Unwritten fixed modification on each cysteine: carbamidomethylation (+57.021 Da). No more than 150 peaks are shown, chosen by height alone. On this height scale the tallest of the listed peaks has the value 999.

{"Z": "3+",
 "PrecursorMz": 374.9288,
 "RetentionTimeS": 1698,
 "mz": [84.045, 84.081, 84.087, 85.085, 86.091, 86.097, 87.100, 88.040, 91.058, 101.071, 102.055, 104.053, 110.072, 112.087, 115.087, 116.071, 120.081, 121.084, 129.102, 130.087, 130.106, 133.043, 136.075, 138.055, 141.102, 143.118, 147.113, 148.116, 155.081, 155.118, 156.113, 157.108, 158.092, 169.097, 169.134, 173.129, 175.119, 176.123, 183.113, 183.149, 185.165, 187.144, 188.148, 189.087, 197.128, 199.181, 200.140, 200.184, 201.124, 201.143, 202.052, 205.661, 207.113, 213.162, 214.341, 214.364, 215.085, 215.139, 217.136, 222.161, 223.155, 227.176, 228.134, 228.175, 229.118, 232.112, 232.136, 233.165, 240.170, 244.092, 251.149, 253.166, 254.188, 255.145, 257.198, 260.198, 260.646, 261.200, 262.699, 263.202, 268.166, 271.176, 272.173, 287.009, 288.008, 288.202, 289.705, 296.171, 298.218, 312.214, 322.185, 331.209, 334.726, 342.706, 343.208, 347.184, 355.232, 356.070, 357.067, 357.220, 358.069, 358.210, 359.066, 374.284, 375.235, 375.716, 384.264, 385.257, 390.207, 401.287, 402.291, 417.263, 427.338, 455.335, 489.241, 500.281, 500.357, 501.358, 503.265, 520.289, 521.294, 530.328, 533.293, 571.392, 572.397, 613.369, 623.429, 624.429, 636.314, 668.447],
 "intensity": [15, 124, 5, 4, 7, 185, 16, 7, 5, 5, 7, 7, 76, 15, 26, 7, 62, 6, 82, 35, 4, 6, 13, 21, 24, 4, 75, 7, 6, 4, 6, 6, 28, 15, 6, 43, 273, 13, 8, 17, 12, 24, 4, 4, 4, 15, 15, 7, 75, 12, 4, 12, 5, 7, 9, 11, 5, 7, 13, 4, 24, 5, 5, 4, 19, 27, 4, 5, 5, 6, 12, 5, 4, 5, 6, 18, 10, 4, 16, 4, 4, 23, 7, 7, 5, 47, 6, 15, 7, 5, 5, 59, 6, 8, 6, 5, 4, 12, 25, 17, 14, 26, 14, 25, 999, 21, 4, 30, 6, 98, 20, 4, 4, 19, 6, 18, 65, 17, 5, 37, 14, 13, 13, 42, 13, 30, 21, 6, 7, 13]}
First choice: KKVVPAVIIR, near certain
Mods: none
Chemical formula: C53H99N15O11
Theoretical neutral mass: 1121.7648 Da
Precursor error: -0.2 ppm
Backbone bonds with an ion: 8 of 9
Species: Dreissena polymorpha
Peak identities:
* 84.081 = imm. K-NH3
* 85.085 = imm. K-NH3 iso1
* 86.097 = imm. L/I
* 87.100 = imm. L/I iso1
* 112.087 = imm. R-NH3
* 129.102 = b2^2+
* 157.108 = y1-H2O
* 158.092 = y1-NH3
* 175.119 = y1
* 176.123 = y1 iso1
* 240.170 = b2-NH3
* 257.198 = b2
* 268.166 = internal-VPA
* 271.176 = y2-NH3
* 288.202 = y2
* 312.214 = b6^2+
* 334.726 = y6^2+
* 384.264 = y7^2+
* 401.287 = y3
* 402.291 = y3 iso1
* 427.338 = a4
* 455.335 = b4
* 500.357 = y4
* 501.358 = y4 iso1
* 571.392 = y5
* 572.397 = y5 iso1
* 623.429 = b6
* 624.429 = b6 iso1
* 668.447 = y6

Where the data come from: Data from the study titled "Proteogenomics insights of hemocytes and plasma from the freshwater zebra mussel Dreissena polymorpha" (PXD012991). The analysed material came from Dreissena polymorpha. Peptides were generated by digestion with trypsin. Instrument | Q Exactive.